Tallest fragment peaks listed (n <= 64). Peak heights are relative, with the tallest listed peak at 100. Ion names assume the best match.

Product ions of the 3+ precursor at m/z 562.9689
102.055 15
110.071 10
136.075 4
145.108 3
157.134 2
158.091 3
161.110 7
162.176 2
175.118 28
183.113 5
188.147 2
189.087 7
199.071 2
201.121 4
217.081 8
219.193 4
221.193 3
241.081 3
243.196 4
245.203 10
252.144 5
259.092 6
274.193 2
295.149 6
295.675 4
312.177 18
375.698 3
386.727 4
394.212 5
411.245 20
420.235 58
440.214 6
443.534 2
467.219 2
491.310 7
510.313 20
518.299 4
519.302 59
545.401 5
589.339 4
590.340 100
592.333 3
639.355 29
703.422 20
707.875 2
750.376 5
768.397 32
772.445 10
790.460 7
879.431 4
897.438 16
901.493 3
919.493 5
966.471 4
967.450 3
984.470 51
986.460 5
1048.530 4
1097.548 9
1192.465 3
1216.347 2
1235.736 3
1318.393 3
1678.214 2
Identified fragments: 590.340 b(3)+ | 519.302 b(2)+ | 420.235 b(1)+ | 984.470 y(8)+ | 768.397 y(6)+ | 639.355 y(5)+ | 175.118 y(1)+ | 510.313 y(4)+ | 411.245 y(3)+ | 703.422 b(4)+ | 312.177 y(2)+ | 897.438 y(7)+ | 102.055 immonium E | 110.071 immonium H | 772.445 b(5)-H2O+ | 1097.548 y(9)+ | 217.081 SE internal | 790.460 b(5)+ | 491.310 a(2)+ | 189.087 SE-CO internal | 259.092 EE internal | 295.149 y(2)-NH3+ | 440.214 y(7)-H2O++ | 750.376 y(6)-H2O+ | 919.493 b(6)+ | 394.212 y(3)-NH3+ | 183.113 LS-H2O internal | 879.431 y(7)-H2O+ | 1048.530 b(7)+ | 201.121 LS internal | 966.471 y(8)-H2O+ | 375.698 y(6)-H2O++ | 967.450 y(8)-NH3+ | 158.091 y(1)-NH3+ | 241.081 EE-H2O internal | 901.493 b(6)-H2O+ | 199.071 SE-H2O internal
Candidate: (itraq8)-DVALSEEEVVHR
Estimated probability: 99%
Chemical formula: C65[13C]7H119N20[15N]O25
Calculated monoisotopic mass: 1685.8891 Da
Bonds covered: 11 of 11
Protein's organism: Phaeodactylum tricornutum
Observed mass: 1685.885 Da

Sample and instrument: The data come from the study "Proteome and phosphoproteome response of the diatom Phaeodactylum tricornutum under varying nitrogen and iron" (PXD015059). Sample from Phaeodactylum tricornutum. Experimental condition: material: cells. Protein digestion was performed with trypsin. Acquired on LTQ Orbitrap Velos.